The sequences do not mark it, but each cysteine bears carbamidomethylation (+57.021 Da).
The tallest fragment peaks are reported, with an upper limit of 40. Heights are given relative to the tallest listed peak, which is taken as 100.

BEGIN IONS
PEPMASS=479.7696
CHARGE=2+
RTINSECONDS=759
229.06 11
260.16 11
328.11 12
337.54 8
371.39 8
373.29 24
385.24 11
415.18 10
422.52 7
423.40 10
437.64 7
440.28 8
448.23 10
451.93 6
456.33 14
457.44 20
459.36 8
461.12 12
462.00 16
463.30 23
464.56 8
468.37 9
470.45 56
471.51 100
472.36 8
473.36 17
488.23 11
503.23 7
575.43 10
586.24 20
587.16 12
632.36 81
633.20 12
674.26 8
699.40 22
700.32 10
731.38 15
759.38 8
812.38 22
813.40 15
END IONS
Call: RQADDLLK
Confidence: 99%
Modified residues: none
Monoisotopic mass: 957.5243 Da
Error: +0.3 ppm
Backbone bonds with an ion: 5 of 7
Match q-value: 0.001
From protein: Dystrophin (Dmd, P11531)
Precursor neutral mass: 957.525 Da
Assignments: 260.16 is y2, 328.11 is a3, 337.54 is y6^2, 373.29 is y3, 470.45 is parent-H2O^2, 488.23 is y4, 586.24 is b5, 674.26 is y6, 699.40 is b6, 700.32 is b6 isotope, 812.38 is b7

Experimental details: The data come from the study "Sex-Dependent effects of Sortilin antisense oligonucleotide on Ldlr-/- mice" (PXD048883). The biological material was derived from Mus musculus. Cleavage enzyme: trypsin. Spectra from Orbitrap Fusion Lumos, fragmentation method CID. Fragment masses are of low resolution, good to about 0.5 m/z.